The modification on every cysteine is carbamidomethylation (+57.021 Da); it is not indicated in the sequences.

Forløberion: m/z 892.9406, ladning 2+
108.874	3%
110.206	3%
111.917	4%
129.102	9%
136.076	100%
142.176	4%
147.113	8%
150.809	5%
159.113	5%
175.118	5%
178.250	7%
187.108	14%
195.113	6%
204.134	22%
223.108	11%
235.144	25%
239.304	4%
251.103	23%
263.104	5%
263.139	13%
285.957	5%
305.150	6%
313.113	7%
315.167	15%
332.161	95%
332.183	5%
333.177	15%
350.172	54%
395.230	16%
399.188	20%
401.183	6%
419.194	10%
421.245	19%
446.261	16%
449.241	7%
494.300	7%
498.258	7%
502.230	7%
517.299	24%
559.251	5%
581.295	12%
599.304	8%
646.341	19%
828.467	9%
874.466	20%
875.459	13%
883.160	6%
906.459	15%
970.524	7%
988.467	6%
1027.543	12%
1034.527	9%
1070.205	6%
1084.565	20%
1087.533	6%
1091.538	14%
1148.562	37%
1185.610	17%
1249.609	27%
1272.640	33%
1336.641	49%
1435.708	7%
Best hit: VSYVSTGGGAM[Oxidation]LEAIEGK
Est. probability: 0.99
Could also be: none
From protein: Phosphoglycerate kinase (pgk, A0A2D3L615)
Organism: Prevotella intermedia
Order taken from the database: V1-S2, G9-A10, M11-L12
Peak identities:
108.874	3% [?]
110.206	3% [?]
111.917	4% [?]
129.102	9% [y1-H2O]
136.076	100% [immonium Y]
142.176	4% [?]
147.113	8% [y1]
150.809	5% [?]
159.113	5% [a2]
175.118	5% [?]
178.250	7% [?]
187.108	14% [b2]
195.113	6% [?]
204.134	22% [y2]
223.108	11% [internal SY-CO]
235.144	25% [internal YV-CO]
239.304	4% [?]
251.103	23% [internal SY]
263.104	5% [?]
263.139	13% [internal YV]
285.957	5% [?]
305.150	6% [?]
313.113	7% [?]
315.167	15% [y3-H2O]
332.161	95% [b3-H2O]
332.183	5% [?]
333.177	15% [y3]
350.172	54% [b3]
395.230	16% [?]
399.188	20% [?]
401.183	6% [?]
419.194	10% [?]
421.245	19% [a4]
446.261	16% [y4]
449.241	7% [b4]
494.300	7% [?]
498.258	7% [?]
502.230	7% [?]
517.299	24% [y5]
559.251	5% [?]
581.295	12% [?]
599.304	8% [?]
646.341	19% [y6]
828.467	9% [?]
874.466	20% [?]
875.459	13% [?]
883.160	6% [?]
906.459	15% [y8]
970.524	7% [y10-CH4SO]
988.467	6% [?]
1027.543	12% [y11-CH4SO]
1034.527	9% [y10]
1070.205	6% [?]
1084.565	20% [y12-CH4SO]
1087.533	6% [?]
1091.538	14% [y11]
1148.562	37% [y12]
1185.610	17% [y13-CH4SO]
1249.609	27% [y13]
1272.640	33% [y14-CH4SO]
1336.641	49% [y14]
1435.708	7% [y15]

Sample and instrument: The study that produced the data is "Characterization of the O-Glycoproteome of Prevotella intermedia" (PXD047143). Sample organism: Prevotella intermedia ATCC 25611 = DSM 20706. The sample: strain: ATCC 25611. Digestion of the proteins employed trypsin. Data acquired on Orbitrap Fusion Lumos.